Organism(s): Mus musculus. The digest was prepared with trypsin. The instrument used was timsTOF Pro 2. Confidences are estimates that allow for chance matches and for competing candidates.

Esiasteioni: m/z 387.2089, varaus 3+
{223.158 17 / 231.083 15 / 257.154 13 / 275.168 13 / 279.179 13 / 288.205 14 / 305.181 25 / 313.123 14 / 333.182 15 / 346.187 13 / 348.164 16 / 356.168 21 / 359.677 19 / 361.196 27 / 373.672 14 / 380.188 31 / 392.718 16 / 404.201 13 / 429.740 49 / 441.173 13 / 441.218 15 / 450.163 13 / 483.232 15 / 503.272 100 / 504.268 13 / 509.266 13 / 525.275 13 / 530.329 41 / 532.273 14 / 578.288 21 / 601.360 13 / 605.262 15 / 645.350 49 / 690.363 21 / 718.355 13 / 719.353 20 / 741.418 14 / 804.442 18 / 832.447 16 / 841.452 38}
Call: GPFGRDELLR (0.95)
Modified residues: none
Formula: C51H82N16O15
Monoisotopic mass: 1158.6146 Da
Precursor error: -8.3 ppm
Explained intensity: 41%
Cleavages seen: 5 of 9
Protein match: Rho guanine nucleotide exchange factor 2 (Arhgef2, Q60875)
Protein positions: 462-471
Residues the ladder does not order: G1-P2, G4-R5, E7-L8, L9-R10
Peak labels:
| m/z | ion |
|---|---|
| 503.27 | y8^2+ |
| 429.74 | y7^2+ |
| 645.35 | y5 |
| 530.33 | y4 |
| 841.45 | y7-NH3 |
| 361.20 | internal FGR |
| 392.72 | y6-NH3^2+ |
| 288.21 | y2 |
| 257.15 | y4-NH3^2+ |